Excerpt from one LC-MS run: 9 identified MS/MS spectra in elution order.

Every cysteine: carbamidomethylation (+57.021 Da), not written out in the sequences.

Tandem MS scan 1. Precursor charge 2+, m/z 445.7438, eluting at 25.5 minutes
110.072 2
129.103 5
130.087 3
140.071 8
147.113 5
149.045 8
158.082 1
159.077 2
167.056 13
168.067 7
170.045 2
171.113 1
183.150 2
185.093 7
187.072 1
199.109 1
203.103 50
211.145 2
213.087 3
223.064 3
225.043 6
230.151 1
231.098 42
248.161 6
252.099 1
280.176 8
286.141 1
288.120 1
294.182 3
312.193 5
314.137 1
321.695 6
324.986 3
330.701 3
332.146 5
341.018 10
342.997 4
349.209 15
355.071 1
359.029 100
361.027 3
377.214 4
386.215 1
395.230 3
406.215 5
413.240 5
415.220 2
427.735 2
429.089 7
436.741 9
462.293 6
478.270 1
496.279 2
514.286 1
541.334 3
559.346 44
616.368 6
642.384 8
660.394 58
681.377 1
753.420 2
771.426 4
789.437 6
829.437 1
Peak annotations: y1 +K = 147.113; y2 +T = 248.161; y3 +T = 349.209; y4 +L = 462.293; y5 +P = 559.346; y5 2+ = 280.176; y6 +T = 660.394; y6 2+ = 330.701; y7 +E = 789.437; b2 +TE = 231.098; b3 +T = 332.146; y1-H2O = 129.103; y1-NH3 = 130.087; y2-H2O = 230.151; y5-H2O = 541.334; y6-H2O = 642.384; y6-H2O 2+ = 321.695; y7-H2O = 771.426; y7-H2O 2+ = 386.215; b2-H2O = 213.087; b3-H2O = 314.137; a2 = 203.103; p-H2O 2+ = 436.741; TP-CO internal = 171.113; PL-CO internal = 183.150; TP internal = 199.109; PL internal = 211.145; TPL-H2O internal = 294.182; TPL internal = 312.193; TPLT internal = 413.240
Top hit: TETPLTTK
Estimated confidence: 0.99
Theoretical neutral mass: 889.4757 Da
Protein's organism: Homo sapiens

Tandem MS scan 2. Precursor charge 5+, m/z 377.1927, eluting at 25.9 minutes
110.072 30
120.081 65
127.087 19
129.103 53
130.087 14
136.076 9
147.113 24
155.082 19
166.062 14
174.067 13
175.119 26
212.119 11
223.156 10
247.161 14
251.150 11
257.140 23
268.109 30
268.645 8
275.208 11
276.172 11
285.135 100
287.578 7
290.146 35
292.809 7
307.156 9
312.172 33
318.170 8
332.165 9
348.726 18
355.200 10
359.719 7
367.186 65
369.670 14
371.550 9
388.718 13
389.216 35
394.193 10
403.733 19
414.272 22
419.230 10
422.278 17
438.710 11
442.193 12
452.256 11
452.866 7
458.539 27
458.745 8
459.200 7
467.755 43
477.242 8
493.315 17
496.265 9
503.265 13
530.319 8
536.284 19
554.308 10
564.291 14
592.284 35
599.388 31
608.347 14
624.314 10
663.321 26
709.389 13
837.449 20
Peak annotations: y1 +K = 147.113; y2 +K = 275.208; y3 +F = 422.278; y4 +A = 493.315; y4 2+ = 247.161; y5 +D = 608.347; y6 +T = 709.389; y6 2+ = 355.200; y8 +GA = 837.449; y8 2+ = 419.230; y9 2+ +P = 467.755; y9 3+ = 312.172; b2 +FH = 285.135; b7 2+ = 438.710; b7 3+ = 292.809; y1-H2O = 129.103; y1-NH3 = 130.087; y9-H2O 2+ = 458.745; a2 = 257.140; PGATD internal = 442.193; PDKNH internal = 592.284; PDKNHA internal = 663.321; imm H = 110.072; imm F = 120.081
Top hit: FHPDKNHAPGATDAFKK selected as M+1
Estimated confidence: 0.90
Theoretical neutral mass: 1879.9329 Da
Protein's organism: Homo sapiens

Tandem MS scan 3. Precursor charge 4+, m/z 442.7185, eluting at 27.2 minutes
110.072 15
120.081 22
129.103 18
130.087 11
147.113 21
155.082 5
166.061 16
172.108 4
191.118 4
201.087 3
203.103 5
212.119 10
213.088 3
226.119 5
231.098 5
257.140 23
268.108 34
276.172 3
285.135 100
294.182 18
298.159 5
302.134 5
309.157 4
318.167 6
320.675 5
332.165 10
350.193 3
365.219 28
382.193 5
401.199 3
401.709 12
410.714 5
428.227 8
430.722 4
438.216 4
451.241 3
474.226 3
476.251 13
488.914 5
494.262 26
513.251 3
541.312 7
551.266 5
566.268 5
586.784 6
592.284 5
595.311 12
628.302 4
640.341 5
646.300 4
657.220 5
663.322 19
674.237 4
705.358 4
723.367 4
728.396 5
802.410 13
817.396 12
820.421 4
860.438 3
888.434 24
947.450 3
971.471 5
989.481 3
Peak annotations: y1 +K = 147.113; y2 +F = 294.182; y3 +A = 365.219; y4 +E = 494.262; y5 +T = 595.311; y5 2+ = 298.159; y7 +GA = 723.367; y8 +P = 820.421; y8 2+ = 410.714; b2 +FH = 285.135; b8 = 947.450; b8 2+ = 474.226; b10 2+ +PG = 551.266; b11 2+ +A = 586.784; y1-H2O = 129.103; y1-NH3 = 130.087; y2-H2O = 276.172; y4-H2O = 476.251; y7-H2O = 705.358; y8-H2O = 802.410; y8-H2O 2+ = 401.709; b12-H2O 2+ = 628.302; a2 = 257.140; p-NH3 4+ = 438.216; PG internal = 155.082; EA internal = 201.087; TE-CO internal = 203.103; PD internal = 213.088; APG internal = 226.119; TE internal = 231.098; ATE internal = 302.134; KNHA internal = 451.241; PDKNH internal = 592.284; PDKNHA internal = 663.322; imm H = 110.072; imm F = 120.081
Top hit: FHPDKNHAPGATEAFK selected as M+1
Estimated confidence: 0.90
Theoretical neutral mass: 1765.8536 Da
Protein's organism: Homo sapiens

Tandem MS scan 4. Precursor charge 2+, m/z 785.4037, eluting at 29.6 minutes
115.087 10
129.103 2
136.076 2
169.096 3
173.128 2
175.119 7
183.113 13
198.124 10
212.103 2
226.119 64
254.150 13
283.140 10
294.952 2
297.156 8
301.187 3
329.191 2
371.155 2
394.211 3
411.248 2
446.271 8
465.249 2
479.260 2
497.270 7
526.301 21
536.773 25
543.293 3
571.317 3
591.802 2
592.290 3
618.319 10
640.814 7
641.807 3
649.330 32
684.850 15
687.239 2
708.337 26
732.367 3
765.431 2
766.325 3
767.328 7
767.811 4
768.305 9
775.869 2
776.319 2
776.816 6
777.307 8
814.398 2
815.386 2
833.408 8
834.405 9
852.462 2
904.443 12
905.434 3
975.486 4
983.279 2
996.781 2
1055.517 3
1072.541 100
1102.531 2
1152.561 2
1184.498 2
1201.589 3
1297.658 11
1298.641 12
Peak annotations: y1 +R = 175.119; y4 +LAS = 446.271; y6 +GD = 618.319; y7 +N = 732.367; y8 +T = 833.408; y9 +A = 904.443; y10 +A = 975.486; y11 +P = 1072.541; y11 2+ = 536.773; y13 +PQ = 1297.658; y13 2+ = 649.330; y14 2+ +A = 684.850; b5 = 497.270; y5-H2O = 543.293; y11-NH3 = 1055.517; y12-H2O 2+ = 591.802; y12-NH3 2+ = 592.290; y13-NH3 2+ = 640.814; b2-H2O = 183.113; b3-H2O = 254.150; b5-H2O = 479.260; a2 = 173.128; AP internal = 169.096; PQ-CO internal = 198.124; PQ internal = 226.119; APQ internal = 297.156; APQP internal = 394.211; PQPAA internal = 465.249; y8 iso1 = 834.405
Top hit: VTAPQPAATNGDLASR selected as M+1
Estimated confidence: 0.90
Theoretical neutral mass: 1567.7954 Da
Protein's organism: Homo sapiens

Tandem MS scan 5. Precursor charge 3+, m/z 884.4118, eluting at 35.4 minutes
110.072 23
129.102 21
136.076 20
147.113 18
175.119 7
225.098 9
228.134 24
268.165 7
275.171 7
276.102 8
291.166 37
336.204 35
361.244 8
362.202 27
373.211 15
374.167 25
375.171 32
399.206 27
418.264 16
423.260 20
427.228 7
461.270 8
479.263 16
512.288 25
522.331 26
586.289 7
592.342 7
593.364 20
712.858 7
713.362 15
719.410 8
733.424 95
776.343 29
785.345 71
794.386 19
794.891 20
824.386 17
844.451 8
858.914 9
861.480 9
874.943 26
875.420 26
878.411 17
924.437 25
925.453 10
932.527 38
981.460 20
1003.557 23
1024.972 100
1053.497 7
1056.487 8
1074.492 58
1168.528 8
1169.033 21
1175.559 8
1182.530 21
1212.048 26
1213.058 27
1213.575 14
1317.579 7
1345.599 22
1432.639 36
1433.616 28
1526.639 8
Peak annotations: y1 +K = 147.113; y4 +TGI = 418.264; y7 +PAF = 733.424; y8 +Q = 861.480; y9 +A = 932.527; y10 +A = 1003.557; b3 +VVH = 336.204; b9 = 824.386; b11 +YS = 1074.492; b14 +AGD = 1317.579; y1-H2O = 129.102; y8-NH3 = 844.451; b11-H2O = 1056.487; p-NH3 3+ = 878.411; imm H = 110.072; imm Y = 136.076
Top hit: VVHASGDASYSAGDSGDAAAQPAFTGIK selected as M+1
Estimated confidence: 0.85
Theoretical neutral mass: 2649.2307 Da

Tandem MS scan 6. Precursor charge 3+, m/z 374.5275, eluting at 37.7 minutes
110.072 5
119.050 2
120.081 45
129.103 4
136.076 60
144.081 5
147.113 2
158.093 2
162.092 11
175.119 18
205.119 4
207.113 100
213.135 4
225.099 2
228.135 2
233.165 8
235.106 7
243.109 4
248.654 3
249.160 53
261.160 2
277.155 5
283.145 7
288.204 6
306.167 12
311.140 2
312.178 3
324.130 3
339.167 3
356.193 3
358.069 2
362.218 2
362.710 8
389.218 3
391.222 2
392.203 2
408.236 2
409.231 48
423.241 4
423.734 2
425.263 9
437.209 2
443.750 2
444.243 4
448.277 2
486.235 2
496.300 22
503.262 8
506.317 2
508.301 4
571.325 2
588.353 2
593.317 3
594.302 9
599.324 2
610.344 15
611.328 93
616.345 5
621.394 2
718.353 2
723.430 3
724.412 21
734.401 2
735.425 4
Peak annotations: y1 +R = 175.119; y2 +I = 288.204; y3 +H = 425.263; y3 2+ = 213.135; y4 +A = 496.300; y4 2+ = 248.654; y5 +N[+0.9840] = 611.328; y5 2+ = 306.167; y6 +I = 724.412; y6 2+ = 362.710; y7 2+ +Y = 444.243; b2 +SF = 235.106; y1-NH3 = 158.093; y3-NH3 = 408.236; y5-NH3 = 594.302; a2 = 207.113; YI-CO internal = 249.160; YI internal = 277.155; FY-CO internal = 283.145; FY internal = 311.140; N[+0.9840]AH internal = 324.130; imm H = 110.072; imm F = 120.081; imm Y = 136.076
Top hit: SFYIN[+0.9840]AHIR
Estimated confidence: 0.99
Theoretical neutral mass: 1120.5665 Da
Protein's organism: Homo sapiens

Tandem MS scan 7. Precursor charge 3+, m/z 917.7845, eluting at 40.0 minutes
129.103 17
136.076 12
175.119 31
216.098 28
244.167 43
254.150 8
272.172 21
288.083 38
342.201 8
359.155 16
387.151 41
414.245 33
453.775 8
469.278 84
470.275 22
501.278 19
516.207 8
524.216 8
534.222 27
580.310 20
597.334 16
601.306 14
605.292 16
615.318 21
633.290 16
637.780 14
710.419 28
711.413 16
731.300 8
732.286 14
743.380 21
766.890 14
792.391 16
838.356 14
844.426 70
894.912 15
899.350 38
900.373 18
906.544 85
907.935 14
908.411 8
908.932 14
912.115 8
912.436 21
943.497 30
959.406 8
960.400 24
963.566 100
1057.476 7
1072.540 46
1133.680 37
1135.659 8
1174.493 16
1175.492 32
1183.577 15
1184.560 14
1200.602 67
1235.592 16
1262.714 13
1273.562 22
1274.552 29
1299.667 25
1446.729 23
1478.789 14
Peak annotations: y2 +PK = 244.167; y4 +PQ = 469.278; y5 +Q = 597.334; y6 +L = 710.419; y8 +PV = 906.544; y8 2+ = 453.775; y9 +G = 963.566; y11 +GL = 1133.680; y12 +E = 1262.714; b6 = 732.286; b8 +LD = 960.400; b9 2+ +S = 524.216; b10 +Q = 1175.492; b11 +V = 1274.552; b11 2+ = 637.780; b15 2+ = 838.356; y1-H2O = 129.103; y5-NH3 = 580.310; p-NH3 3+ = 912.115; GPV internal = 254.150; REDN[+0.9840] internal = 516.207
Top hit: TREDN[+0.9840]DLDSQVSQEGLGPVLQPQPK
Estimated confidence: 0.85
Lower-ranked matches: TREDNDLDSQ[+0.9840]VSQEGLGPVLQPQPK 0.10
Same sequence; the site is what is uncertain.
Theoretical neutral mass: 2750.3359 Da
Protein's organism: Homo sapiens

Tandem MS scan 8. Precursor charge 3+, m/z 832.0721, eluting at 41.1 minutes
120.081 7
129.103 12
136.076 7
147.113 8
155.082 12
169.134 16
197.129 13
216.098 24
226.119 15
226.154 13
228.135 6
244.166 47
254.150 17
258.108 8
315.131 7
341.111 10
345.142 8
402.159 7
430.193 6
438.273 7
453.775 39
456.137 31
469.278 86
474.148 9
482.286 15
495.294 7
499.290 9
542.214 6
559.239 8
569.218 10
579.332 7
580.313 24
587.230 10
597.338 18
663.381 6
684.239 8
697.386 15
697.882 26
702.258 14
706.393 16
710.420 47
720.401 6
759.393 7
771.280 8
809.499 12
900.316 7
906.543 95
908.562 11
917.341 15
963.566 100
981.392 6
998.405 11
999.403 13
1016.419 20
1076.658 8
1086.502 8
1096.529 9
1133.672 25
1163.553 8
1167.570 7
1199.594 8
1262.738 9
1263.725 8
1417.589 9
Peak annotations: y1 +K = 147.113; y2 +P = 244.166; y4 +PQ = 469.278; y5 +Q = 597.338; y6 +L = 710.420; y8 +PV = 906.543; y8 2+ = 453.775; y9 +G = 963.566; y9 2+ = 482.286; y10 +L = 1076.658; y11 +G = 1133.672; b4 = 474.148; b5 +L = 587.230; b6 +D = 702.258; b9 +SQV = 1016.419; y1-H2O = 129.103; y2-H2O = 226.154; y5-NH3 = 580.313; b3-H2O = 341.111; b4-H2O = 456.137; b5-H2O = 569.218; b7-H2O = 771.280; b8-NH3 = 900.316; b9-H2O = 998.405; a5 = 559.239; GP internal = 155.082; PV-CO internal = 169.134; PV internal = 197.129; SQ internal = 216.098; QP internal = 226.119; QV internal = 228.135; GPV internal = 254.150; QE internal = 258.108; QEG internal = 315.131; SQE internal = 345.142; DSQV internal = 430.193; PVLQ internal = 438.273; PVLQPQ internal = 663.381; b9-H2O iso1 = 999.403
Top hit: EDNDLDSQVSQEGLGPVLQPQPK selected as M+1
Estimated confidence: 0.90
Theoretical neutral mass: 2492.2031 Da
Protein's organism: Homo sapiens

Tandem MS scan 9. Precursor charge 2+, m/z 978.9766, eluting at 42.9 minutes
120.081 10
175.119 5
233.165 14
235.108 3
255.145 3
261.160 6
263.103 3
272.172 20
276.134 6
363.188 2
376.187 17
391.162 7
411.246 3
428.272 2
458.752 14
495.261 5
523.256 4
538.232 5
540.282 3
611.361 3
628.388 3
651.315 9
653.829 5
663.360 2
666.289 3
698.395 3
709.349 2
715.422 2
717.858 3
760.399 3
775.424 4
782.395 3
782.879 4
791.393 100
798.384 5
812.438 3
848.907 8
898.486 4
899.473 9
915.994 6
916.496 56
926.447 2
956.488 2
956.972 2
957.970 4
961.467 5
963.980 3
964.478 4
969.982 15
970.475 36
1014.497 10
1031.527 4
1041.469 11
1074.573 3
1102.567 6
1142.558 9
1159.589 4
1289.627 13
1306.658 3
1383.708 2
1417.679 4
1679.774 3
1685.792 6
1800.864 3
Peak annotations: y1 +R = 175.119; y2 +P = 272.172; y3 +R = 428.272; y5 +SL = 628.388; y6 +S = 715.422; y8 +SN = 916.496; y8 2+ = 458.752; y9 +D = 1031.527; y10 +Q = 1159.589; y11 +F = 1306.658; y11 2+ = 653.829; y12 2+ +Q = 717.858; y13 2+ +F = 791.393; y14 2+ +D = 848.907; b2 +FI = 261.160; b3 +D = 376.187; b4 +F = 523.256; b5 +Q = 651.315; b6 +F = 798.384; b7 +Q = 926.447; b8 +D = 1041.469; b14 = 1685.792; y2-NH3 = 255.145; y3-NH3 = 411.246; y5-NH3 = 611.361; y6-NH3 = 698.395; y7-NH3 = 812.438; y8-H2O = 898.486; y8-NH3 = 899.473; y9-NH3 = 1014.497; y10-NH3 = 1142.558; y11-NH3 = 1289.627; y12-NH3 = 1417.679; y12-NH3 2+ = 709.349; y13-H2O 2+ = 782.395; y13-NH3 2+ = 782.879; y14-NH3 = 1679.774; a2 = 233.165; a4 = 495.261; p-H2O 2+ = 969.982; p-NH3 2+ = 970.475; DF-CO internal = 235.108; DF internal = 263.103; FQ internal = 276.134; DFQ internal = 391.162; DFQF internal = 538.232; imm F = 120.081
Top hit: FIDFQFQDSNSSLRPR
Estimated confidence: 0.99
Theoretical neutral mass: 1955.9490 Da
Protein's organism: Homo sapiens

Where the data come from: Sample from Homo sapiens. Cleaved with trypsin. Peptides were fragmented with HCD.